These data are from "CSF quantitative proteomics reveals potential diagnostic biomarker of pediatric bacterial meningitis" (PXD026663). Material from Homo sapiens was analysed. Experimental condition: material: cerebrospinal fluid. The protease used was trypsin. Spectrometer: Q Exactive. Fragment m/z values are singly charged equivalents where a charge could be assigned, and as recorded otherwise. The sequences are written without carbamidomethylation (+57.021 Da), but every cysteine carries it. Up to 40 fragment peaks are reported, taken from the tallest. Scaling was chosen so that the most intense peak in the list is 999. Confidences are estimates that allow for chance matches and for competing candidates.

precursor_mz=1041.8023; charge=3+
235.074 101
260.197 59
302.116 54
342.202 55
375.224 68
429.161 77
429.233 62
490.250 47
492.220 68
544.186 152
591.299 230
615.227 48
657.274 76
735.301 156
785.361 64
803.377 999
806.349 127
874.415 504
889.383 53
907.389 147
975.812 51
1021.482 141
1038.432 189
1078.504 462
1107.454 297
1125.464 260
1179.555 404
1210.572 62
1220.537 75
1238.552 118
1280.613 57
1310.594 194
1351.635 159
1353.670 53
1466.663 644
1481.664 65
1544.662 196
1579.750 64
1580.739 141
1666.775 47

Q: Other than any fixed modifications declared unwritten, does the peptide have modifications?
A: Yes, the peptide carries oxidation on M16.

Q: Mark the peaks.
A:
  260.197 y2 +LK
  375.224 y3 +D
  490.250 y4 +D
  591.299 y5 +T
  803.377 y7 +PD
  874.415 y8 +A
  1021.482 y9 +F
  1078.504 y10 +G
  1179.555 y11 +T
  1310.594 y12 +M
  1544.662 y14 +SM[+15.9949]
  492.220 b4
  735.301 b6 +QD
  806.349 b7 +A
  907.389 b8 +T
  1038.432 b9 +M
  1125.464 b10 +S
  1238.552 b11 +I
  1351.635 b12 +L
  1466.663 b13 +D
  1579.750 b14 +I
  1666.775 b15 +S
  785.361 y7-H2O
  889.383 b8-H2O
  1107.454 b10-H2O
  1220.537 b11-H2O
  235.074 SM[+15.9949] internal
  342.202 ILD internal
  429.161 PDTD internal
  429.233 SILD internal
  544.186 PDTDD internal
  657.274 PDTDDL internal

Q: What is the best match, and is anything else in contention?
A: YRGDQDATMSILDISM[+15.9949]MTGFAPDTDDLK
Est. probability: 0.95
Other possibilities: YRGDQDATMSILDISMM[+15.9949]TGFAPDTDDLK, probability 0.05